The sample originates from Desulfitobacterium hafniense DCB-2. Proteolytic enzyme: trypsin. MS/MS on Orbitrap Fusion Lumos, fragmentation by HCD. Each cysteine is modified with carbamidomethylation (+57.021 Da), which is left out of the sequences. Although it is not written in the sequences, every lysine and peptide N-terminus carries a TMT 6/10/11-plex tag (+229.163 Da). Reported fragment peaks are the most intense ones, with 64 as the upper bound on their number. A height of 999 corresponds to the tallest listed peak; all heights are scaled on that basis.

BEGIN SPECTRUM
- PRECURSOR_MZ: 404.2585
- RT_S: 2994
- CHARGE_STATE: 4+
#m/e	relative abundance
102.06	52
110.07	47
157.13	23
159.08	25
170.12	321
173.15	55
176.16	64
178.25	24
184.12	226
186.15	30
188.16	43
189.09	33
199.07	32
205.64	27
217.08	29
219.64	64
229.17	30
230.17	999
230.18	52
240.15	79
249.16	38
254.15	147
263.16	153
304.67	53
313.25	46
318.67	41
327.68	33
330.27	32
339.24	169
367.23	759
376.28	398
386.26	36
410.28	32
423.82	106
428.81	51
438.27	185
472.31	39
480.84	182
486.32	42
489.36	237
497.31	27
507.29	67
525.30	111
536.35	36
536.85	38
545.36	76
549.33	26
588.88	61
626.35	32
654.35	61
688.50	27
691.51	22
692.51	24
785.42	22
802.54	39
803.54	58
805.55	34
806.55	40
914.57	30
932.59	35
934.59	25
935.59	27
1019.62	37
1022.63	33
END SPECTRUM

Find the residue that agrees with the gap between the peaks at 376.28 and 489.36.
The spacing comes out at 113.08. That corresponds to leucine or isoleucine (L/I), residue mass 113.08.

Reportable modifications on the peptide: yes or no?
No modifications to list.

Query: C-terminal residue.
Lysine (K)

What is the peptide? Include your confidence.
- HASENKLK - 99%

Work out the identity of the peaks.
102.06 = imm(E), 110.07 = imm(H), 159.08 = AS internal, 184.12 = b1++, 189.09 = SE-CO internal, 199.07 = SE-H2O internal, 217.08 = SE internal, 219.64 = b2++, 230.17 = intact tag, 254.15 = b3-H2O++, 263.16 = b3++, 318.67 = b4-H2O++, 327.68 = b4++, 339.24 = a1, 367.23 = b1, 376.28 = y1, 410.28 = a2, 423.82 = y3++, 438.27 = b2, 472.31 = NK internal, 480.84 = y4++, 489.36 = y2, 497.31 = a3, 507.29 = b3-H2O, 525.30 = b3, 536.35 = y5-H2O++, 536.85 = y5-NH3++, 545.36 = y5++, 588.88 = y6++, 626.35 = a4, 654.35 = b4